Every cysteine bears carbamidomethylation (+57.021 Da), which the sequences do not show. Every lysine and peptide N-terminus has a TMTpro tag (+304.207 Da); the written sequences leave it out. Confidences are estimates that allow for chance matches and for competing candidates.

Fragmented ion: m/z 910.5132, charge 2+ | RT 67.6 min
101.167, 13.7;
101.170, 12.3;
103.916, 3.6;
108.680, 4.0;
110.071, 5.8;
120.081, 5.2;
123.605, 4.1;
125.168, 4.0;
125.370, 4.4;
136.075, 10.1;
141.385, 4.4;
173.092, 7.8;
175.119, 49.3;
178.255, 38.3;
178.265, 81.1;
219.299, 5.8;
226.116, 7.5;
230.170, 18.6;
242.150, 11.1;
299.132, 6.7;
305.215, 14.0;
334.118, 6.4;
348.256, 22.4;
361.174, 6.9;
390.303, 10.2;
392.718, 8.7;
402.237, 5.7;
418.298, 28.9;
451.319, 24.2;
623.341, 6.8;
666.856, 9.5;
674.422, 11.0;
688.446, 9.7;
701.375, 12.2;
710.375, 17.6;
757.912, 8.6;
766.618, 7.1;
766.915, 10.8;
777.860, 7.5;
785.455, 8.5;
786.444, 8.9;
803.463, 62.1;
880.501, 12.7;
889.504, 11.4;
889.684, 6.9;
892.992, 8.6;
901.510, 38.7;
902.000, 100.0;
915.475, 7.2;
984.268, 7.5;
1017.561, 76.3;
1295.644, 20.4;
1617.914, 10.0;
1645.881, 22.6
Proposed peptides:
1. NLRDVDEVSSLLR: 99%
Mods: only the fixed ones; Chemical formula: C71[13C]7H135N21[15N]2O26; Calculated monoisotopic mass: 1819.0124 Da; Error: -0.3 ppm; Backbone bonds with an ion: 10 of 12; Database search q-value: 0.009; Neutral mass: 1819.012 Da
Marked peaks:
175.119 → y1+
674.422 → y6+
402.237 → y7++
701.375 → y12++
688.446 → b3+
803.463 → b4+
1017.561 → b6+
623.341 → b8++
666.856 → b9++
710.375 → b10++
766.915 → b11++
1645.881 → b12+
785.455 → b4-H2O+
786.444 → b4-NH3+
757.912 → b11-H2O++
1617.914 → a12+
901.510 → prec-H2O++
902.000 → prec-NH3++
305.215 → whole tag

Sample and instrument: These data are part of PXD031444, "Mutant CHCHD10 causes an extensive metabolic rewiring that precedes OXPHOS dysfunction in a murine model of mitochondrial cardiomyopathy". In terms of species, the sample is from Mus musculus. Sample details: material: heart. Digested with trypsin. The mass spectrometer used was Orbitrap Fusion Lumos, with HCD as the fragmentation method.